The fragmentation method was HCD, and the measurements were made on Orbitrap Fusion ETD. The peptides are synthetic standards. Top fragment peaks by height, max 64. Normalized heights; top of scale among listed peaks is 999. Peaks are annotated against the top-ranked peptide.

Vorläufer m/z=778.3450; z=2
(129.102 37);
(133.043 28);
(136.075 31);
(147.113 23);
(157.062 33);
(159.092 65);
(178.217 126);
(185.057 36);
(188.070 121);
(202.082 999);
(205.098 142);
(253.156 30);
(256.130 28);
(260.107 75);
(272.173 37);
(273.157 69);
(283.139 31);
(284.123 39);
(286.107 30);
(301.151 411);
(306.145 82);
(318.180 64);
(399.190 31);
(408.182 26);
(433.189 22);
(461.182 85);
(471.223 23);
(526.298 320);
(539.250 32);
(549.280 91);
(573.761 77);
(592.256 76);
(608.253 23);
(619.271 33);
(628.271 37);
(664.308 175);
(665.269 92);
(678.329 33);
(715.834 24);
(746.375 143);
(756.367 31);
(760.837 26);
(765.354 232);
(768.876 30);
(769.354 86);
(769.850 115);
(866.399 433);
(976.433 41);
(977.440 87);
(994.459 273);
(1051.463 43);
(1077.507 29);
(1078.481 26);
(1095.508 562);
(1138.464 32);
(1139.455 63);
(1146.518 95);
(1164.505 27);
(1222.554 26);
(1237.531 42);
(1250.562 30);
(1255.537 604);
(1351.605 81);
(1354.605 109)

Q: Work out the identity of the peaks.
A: 205.10 is y1 +W, 306.15 is y2 +T, 549.28 is y4 +RS, 664.31 is y5 +D, 765.35 is y6 +T, 866.40 is y7 +T, 994.46 is y8 +Q, 1095.51 is y9 +T, 1255.54 is y10 +C[+57.0215], 628.27 is y10++, 1354.61 is y11 +V, 202.08 is b2 +SN, 301.15 is b3 +V, 461.18 is b4 +C[+57.0215], 977.44 is y8-NH3, 1077.51 is y9-H2O, 1078.48 is y9-NH3, 539.25 is y9-H2O++, 1237.53 is y10-H2O, 619.27 is y10-H2O++, 185.06 is b2-NH3, 283.14 is b3-H2O, 284.12 is b3-NH3, 273.16 is a3, 433.19 is a4, 260.11 is internal VC[+57.0215], 133.04 is imm C(cam), 159.09 is imm W

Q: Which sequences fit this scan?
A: SNVC[+57.0215]TQTTDRSTW
Match probability: 99%
Other candidates: none in contention

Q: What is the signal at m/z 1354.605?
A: That's y11 at m/z 1354.605, in other words the last 11 residues (VCTQTTDRSTW), charge 1+.

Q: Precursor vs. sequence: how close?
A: m/z (calc) = 778.3439; error = +1.4 ppm.

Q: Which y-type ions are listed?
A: y1, y2, y4, y5, y6, y7, y8, y9, y10 and y11.